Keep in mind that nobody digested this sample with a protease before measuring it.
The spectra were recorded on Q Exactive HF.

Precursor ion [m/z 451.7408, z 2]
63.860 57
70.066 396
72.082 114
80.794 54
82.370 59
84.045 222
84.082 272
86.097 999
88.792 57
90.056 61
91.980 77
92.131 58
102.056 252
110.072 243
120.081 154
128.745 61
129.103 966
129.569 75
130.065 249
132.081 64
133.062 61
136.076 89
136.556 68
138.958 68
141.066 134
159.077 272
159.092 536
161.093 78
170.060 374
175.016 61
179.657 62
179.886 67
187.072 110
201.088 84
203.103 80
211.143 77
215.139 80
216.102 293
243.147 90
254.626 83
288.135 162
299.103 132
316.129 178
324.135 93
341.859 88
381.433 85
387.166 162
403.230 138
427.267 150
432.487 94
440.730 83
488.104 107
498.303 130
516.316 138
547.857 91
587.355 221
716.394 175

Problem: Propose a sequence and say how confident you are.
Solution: WEALGGKAA
Certainty: 0.98

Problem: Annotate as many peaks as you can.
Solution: 86.097 -> imm L/I; 159.092 -> imm W; 84.082 -> imm K-17; 102.056 -> imm E; 84.045 -> imm E-18; 587.355 -> y7; 316.129 -> b2; 716.394 -> y8; 288.135 -> a2; 387.166 -> b3; 516.316 -> y6; 403.230 -> y5; 243.147 -> int. GGK; 161.093 -> y2; 90.056 -> y1

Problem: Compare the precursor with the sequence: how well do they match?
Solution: Calculation gives m/z 451.7402, hence an error of +1.4 ppm.

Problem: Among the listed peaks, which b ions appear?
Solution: b2 and b3.

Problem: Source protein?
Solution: Gelsolin (GSN, P06396), residues 642 to 650 (other genes whose proteins hold it: 1).

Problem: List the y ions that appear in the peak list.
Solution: y1, y2, y5, y6, y7 and y8.